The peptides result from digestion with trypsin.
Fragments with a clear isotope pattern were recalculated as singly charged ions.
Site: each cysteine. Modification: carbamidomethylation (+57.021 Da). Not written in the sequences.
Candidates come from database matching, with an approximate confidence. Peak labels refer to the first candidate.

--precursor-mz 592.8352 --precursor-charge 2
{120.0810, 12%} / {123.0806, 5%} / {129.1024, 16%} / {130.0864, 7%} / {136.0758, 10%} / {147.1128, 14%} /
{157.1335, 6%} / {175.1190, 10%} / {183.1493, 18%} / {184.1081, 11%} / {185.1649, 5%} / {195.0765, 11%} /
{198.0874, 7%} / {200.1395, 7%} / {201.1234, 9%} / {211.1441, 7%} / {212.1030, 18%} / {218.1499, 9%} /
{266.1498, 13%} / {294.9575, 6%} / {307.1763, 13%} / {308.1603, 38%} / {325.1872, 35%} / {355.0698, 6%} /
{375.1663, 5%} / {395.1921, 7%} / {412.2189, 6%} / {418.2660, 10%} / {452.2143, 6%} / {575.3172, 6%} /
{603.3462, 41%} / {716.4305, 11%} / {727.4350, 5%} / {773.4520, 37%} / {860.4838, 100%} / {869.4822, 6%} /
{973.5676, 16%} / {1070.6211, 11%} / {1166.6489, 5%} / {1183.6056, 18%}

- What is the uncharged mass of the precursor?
  Computed: 1183.656 Da. Method: (m/z − 1.00728) × 2.

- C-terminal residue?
  Lysine, written K.

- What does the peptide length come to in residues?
  Peptide length = 12 residues.

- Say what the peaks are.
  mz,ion
147.1128,y1 +K
218.1499,y2 +A
418.2660,y4 +SL
603.3462,y6 +GQ
716.4305,y7 +I
773.4520,y8 +G
860.4838,y9 +S
973.5676,y10 +I
1070.6211,y11 +P
212.1030,b2 +NP
325.1872,b3 +I
412.2189,b4 +S
129.1024,y1-H2O
130.0864,y1-NH3
200.1395,y2-H2O
201.1234,y2-NH3
195.0765,b2-NH3
307.1763,b3-H2O
308.1603,b3-NH3
395.1921,b4-NH3
452.2143,b5-NH3
184.1081,a2
183.1493,int PI-CO
211.1441,int PI

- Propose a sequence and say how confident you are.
  NPISGIGQSLAK
P(correct): 99%

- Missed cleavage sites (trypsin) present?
  None.

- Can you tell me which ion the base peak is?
  The ion y9 gives the peak at m/z 860.4838; it corresponds to the last 9 residues (SGIGQSLAK), charge 1+.

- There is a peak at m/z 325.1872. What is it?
  Peak m/z 325.1872 -> b3: the first 3 residues (NPI), charge 1+.